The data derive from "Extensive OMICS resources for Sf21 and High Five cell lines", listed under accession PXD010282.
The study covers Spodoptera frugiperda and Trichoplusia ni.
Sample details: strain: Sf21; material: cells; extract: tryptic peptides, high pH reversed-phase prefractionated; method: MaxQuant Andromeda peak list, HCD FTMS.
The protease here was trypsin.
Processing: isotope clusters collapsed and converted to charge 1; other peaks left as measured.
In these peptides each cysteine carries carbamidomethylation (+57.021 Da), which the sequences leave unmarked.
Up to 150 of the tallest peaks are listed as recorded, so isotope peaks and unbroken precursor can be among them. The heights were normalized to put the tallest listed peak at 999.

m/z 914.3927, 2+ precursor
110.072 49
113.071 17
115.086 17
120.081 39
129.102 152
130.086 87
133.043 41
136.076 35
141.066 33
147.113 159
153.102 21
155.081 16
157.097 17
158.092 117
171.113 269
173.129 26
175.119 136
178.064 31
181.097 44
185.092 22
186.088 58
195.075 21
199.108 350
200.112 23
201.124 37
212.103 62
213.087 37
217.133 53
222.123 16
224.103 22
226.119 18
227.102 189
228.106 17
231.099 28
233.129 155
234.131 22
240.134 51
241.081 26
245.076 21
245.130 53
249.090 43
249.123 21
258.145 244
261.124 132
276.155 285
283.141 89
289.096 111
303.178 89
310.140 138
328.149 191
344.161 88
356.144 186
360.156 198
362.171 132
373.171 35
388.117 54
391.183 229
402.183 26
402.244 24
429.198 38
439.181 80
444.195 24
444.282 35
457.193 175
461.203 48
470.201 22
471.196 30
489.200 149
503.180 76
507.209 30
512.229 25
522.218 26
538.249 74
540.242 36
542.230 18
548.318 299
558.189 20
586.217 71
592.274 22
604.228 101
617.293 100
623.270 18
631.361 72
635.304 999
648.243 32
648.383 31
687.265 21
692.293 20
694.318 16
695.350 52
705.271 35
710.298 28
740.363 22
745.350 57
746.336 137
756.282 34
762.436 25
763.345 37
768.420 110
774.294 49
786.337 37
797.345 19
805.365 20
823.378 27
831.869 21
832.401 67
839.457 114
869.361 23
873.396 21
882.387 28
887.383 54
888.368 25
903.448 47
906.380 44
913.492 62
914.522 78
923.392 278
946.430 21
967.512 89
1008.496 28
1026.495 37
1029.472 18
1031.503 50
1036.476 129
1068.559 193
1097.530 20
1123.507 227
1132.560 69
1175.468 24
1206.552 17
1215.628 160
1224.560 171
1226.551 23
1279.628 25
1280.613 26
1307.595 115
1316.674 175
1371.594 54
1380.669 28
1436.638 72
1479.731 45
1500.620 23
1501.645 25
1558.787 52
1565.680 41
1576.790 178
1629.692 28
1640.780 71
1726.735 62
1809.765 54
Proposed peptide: TPEEM[Oxidation]TSICQPFDEK
How sure: confident
Modifications: oxidation on M5
Molecular formula: C76H118N18O30S2
Error: +0.3 ppm
Intensity explained: 58%
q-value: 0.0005
Neutral mass: 1826.771 Da
Peaks accounted for: immonium F at 120.081; y1-18 at 129.102; y1-17 at 130.086; immonium C(cam) at 133.043; y1 at 147.113; a2 at 171.113; SI-28 internal at 173.129; b2-18 at 181.097; b2 at 199.108; b2 13C at 200.112; SI internal at 201.124; PF-28 internal at 217.133; QP internal at 226.119; PE internal at 227.102; PE internal 13C at 228.106; DE internal at 245.076; PF internal at 245.130; M[Oxidation]T internal at 249.090; y2-18 at 258.145; y2 at 276.155; CQ internal at 289.096; b3-18 at 310.140; b3 at 328.149; PEE internal at 356.144; PFD internal at 360.156; y3-18 at 373.171; y3 at 391.183; ICQ internal at 402.183; a4 at 429.198; b4-18 at 439.181; b4 at 457.193; PFDE internal at 489.200; PEEM[Oxidation] internal at 503.180; y4 at 538.249; b5-18 at 586.217; b5 at 604.228; y5-18 at 617.293; y5 at 635.304; b6-18 at 687.265; b6 at 705.271; y6-18 at 745.350; y6-17 at 746.336; b7-18 at 774.294; b8-18 at 887.383; y7 at 923.392; y8 at 1036.476; y9 at 1123.507; b10-18 at 1175.468; y10-18 at 1206.552; y10 at 1224.560; y11-64 at 1307.595; y11 at 1371.594; y12-64 at 1436.638; y13-64 at 1565.680; y14 at 1726.735